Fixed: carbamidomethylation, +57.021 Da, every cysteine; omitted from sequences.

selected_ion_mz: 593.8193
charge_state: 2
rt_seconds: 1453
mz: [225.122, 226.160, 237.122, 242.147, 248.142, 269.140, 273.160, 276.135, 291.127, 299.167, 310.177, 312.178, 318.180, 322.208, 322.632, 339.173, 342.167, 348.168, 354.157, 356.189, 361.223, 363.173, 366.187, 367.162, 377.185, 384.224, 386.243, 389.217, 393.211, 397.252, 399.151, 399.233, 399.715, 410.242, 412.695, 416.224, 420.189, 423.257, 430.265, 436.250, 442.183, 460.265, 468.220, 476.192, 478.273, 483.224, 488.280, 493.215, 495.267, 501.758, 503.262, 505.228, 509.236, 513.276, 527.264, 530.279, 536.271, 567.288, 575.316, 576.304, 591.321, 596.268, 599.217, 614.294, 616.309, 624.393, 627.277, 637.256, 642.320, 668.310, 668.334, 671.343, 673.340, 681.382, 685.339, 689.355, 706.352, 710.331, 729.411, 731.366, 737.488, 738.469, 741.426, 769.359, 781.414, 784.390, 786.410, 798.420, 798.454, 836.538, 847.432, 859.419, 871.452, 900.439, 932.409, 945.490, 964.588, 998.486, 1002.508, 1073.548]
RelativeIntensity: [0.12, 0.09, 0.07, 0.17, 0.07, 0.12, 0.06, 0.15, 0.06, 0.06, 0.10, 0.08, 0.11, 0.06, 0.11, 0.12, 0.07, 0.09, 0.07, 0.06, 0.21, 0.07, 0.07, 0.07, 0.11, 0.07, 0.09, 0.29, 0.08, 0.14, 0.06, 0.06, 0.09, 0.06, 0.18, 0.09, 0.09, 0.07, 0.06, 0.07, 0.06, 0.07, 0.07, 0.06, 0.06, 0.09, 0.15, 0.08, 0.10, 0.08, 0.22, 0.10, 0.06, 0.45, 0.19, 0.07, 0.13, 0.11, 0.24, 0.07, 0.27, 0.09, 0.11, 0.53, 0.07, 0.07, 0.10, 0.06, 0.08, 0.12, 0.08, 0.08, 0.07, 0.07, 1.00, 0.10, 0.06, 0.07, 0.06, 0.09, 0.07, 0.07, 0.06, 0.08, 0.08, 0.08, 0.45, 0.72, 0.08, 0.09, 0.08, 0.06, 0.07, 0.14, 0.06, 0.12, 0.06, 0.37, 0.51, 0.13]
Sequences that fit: {"IAGFLASNTHR": 0.99}
Elemental formula: C52H83N17O15
Bonds covered: 8 of 10
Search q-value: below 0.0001
Residues the ladder does not order: N8-T9, H10-R11
Peak assignments: 312.18 y2, 527.26 y4, 614.29 y5, 685.34 y6, 798.42 y7, 399.72 y7 2+, 945.49 y8, 1002.51 y9, 501.76 y9 2+, 1073.55 y10, 242.15 b3, 389.22 b4, 668.31 y6-NH3, 361.22 a4, 276.14 int. AGF, 318.18 int. GFL

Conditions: The sample under study is from Arabidopsis thaliana. Conditions of this sample: extract: IgG bead affinity purification, in-gel tryptic digest. The peptides result from digestion with trypsin. These spectra were measured on maXis.